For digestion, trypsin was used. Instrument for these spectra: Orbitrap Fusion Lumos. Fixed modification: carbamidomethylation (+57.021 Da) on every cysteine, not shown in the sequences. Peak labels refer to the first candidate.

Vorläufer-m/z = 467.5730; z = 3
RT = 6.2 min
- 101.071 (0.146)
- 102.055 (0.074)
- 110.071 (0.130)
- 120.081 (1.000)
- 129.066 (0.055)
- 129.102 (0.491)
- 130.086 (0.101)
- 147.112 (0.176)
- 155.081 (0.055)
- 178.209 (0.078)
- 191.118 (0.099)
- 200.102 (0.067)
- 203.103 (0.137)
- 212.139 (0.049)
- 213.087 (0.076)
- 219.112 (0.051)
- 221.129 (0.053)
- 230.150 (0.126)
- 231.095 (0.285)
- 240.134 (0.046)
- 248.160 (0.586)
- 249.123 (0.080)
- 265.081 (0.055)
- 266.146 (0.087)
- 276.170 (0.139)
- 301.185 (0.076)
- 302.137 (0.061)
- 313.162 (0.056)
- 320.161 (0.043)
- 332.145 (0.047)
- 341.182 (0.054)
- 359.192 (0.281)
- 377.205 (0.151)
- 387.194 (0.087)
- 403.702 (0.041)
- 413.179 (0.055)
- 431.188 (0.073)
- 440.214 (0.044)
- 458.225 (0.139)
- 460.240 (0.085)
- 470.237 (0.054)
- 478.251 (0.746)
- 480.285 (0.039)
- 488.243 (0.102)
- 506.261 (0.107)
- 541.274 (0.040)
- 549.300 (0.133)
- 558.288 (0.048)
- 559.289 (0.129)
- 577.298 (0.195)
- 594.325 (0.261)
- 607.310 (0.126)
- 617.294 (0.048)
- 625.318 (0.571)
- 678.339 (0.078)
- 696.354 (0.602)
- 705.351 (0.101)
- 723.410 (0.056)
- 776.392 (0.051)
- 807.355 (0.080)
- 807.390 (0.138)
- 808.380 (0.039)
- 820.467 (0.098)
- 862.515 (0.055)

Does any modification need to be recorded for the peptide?
No, none.

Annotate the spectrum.
imm. Q: 101.071
imm. E: 102.055
imm. F: 120.081
y1-H2O+: 129.102
y1-NH3+: 130.086
y1+: 147.112
int. AF-CO: 191.118
int. AQ: 200.102
int. TE-CO: 203.103
int. TE-H2O: 213.087
int. AF: 219.112
int. FT-CO: 221.129
y2-H2O+: 230.150
int. TE: 231.095
y2+: 248.160
int. FT: 249.123
b2+: 276.170
y5++: 313.162
int. AFT: 320.161
int. TET: 332.145
y3-H2O+: 359.192
y3+: 377.205
y7-H2O++: 403.702
y4-H2O+: 460.240
y4+: 478.251
b4+: 506.261
a5+: 549.300
b5-H2O+: 559.289
b5+: 577.298
y5-H2O+: 607.310
y5+: 625.318
y6-H2O+: 678.339
y6+: 696.354
b6+: 705.351
b7+: 776.392
y7-NH3+: 807.390

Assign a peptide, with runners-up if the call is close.
#1 FKTEAQAFTETK (99%)

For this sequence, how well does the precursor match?
Taking 467.5734 as the calculated m/z, the error equals -0.8 ppm.

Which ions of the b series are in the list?
b2, b4, b5, b6 and b7.

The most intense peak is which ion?
The annotation at m/z 120.081 is imm. F, which stands for the immonium ion of phenylalanine.

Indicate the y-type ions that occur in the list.
y1, y2, y3, y4, y5 and y6.